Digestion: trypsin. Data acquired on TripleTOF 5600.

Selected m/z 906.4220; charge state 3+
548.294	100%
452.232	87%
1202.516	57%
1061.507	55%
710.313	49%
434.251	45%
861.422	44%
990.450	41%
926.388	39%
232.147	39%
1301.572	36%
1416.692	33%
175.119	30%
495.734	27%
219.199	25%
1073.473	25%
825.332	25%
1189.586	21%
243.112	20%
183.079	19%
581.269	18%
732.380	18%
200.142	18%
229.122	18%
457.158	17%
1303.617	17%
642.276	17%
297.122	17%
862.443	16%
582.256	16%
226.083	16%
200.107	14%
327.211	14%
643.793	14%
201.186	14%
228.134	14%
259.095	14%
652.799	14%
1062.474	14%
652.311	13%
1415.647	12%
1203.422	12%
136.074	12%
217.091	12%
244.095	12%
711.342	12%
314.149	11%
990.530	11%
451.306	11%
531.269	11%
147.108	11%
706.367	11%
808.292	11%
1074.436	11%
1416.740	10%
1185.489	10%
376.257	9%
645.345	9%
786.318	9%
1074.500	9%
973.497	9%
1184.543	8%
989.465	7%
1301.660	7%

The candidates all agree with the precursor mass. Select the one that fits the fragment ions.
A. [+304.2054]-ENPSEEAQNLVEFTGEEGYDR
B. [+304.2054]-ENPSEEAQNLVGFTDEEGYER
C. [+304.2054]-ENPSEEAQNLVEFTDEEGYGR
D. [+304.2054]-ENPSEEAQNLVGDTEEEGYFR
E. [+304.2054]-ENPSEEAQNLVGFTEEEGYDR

C.

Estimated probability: 99%
Fragment ions: 136.074 [Y immonium], 175.119 [y1], 200.142 [int NL-28], 228.134 [int NL], 259.095 [int EE], 314.149 [int AQN], 434.251 [b1], 452.232 [y4], 531.269 [b2-17], 548.294 [b2], 581.269 [y5], 642.276 [y11-18(2+)], 645.345 [b3], 710.313 [y6], 732.380 [b4], 825.332 [y7], 861.422 [b5], 926.388 [y8], 990.450 [b6], 1061.507 [b7], 1073.473 [y9], 1185.489 [y10-17], 1189.586 [b8], 1202.516 [y10], 1301.572 [y11], 1303.617 [b9], 1416.692 [b10]